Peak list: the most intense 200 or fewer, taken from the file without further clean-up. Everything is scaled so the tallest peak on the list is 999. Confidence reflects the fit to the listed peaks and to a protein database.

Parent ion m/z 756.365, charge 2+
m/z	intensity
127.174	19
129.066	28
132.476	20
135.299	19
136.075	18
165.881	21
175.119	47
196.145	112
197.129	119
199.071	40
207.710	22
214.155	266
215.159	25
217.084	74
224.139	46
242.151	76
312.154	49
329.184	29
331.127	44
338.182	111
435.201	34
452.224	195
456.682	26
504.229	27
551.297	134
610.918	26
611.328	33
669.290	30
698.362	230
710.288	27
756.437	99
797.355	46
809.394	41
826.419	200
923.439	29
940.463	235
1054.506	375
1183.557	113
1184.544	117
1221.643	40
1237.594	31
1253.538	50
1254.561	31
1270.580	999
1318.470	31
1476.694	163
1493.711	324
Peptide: QLSENNQFVNYR, 99%
Modifications: none | Chemical formula: C65H98N20O22 | Monoisotopic mass: 1510.7165 Da | Cleavages seen: 10 of 11 | From protein: Centromere-associated protein E-like isoform X1 (LOC113507252, A0A7E5X0I2) | Residues whose order the peaks leave open: Q1-L2
Identified fragments: imm Y 136.075 | y1 175.119 | internal SE-H2O 199.071 | a2 214.155 | a2 13C 215.159 | internal SE 217.084 | b2-H2O 224.139 | b2 242.151 | b3-NH3 312.154 | b3 329.184 | internal SEN 331.127 | y2 338.182 | y3-NH3 435.201 | y3 452.224 | y4 551.297 | b6-NH3 669.290 | y5 698.362 | y6-NH3 809.394 | y6 826.419 | y7-NH3 923.439 | y7 940.463 | y8 1054.506 | y9 1183.557 | y10 1270.580

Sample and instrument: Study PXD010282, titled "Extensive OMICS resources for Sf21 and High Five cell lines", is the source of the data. The study covers Spodoptera frugiperda and Trichoplusia ni. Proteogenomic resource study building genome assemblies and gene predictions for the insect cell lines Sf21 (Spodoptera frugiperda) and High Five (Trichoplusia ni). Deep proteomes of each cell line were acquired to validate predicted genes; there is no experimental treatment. Recorded for this sample: strain: High Five; material: cells; extract: tryptic peptides, high pH reversed-phase prefractionated; method: MaxQuant Andromeda peak list, HCD FTMS. The protein sample was treated with trypsin for digestion. Where isotope peaks gave a fragment's charge, it was converted to its singly charged m/z.